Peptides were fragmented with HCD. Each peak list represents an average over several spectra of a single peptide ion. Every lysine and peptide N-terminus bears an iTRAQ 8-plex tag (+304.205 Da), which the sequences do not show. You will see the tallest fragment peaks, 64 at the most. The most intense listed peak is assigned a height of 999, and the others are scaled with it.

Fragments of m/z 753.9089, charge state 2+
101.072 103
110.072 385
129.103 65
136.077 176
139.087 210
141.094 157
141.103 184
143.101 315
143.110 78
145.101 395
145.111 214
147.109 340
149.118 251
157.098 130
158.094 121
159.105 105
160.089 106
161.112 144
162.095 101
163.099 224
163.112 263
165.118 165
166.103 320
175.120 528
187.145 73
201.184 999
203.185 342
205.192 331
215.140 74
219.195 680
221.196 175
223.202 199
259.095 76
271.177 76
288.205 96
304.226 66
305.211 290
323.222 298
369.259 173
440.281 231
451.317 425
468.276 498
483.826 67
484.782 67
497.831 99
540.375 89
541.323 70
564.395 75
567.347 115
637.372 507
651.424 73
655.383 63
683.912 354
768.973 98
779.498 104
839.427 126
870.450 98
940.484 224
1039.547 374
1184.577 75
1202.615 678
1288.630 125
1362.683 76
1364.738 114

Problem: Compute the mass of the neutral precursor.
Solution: It comes to 1505.803 Da, via (m/z − 1.00728) × 2.

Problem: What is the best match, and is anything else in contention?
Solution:
1. YVTSDTFTLR | near certain, 99%

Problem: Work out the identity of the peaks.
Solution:
* 136.077 = imm. Y
* 158.094 = y1-NH3
* 175.120 = y1
* 271.177 = y2-NH3
* 288.205 = y2
* 305.211 = tag ion
* 440.281 = a1
* 468.276 = b1
* 567.347 = b2
* 637.372 = y5
* 839.427 = y7
* 870.450 = b5
* 940.484 = y8
* 1039.547 = y9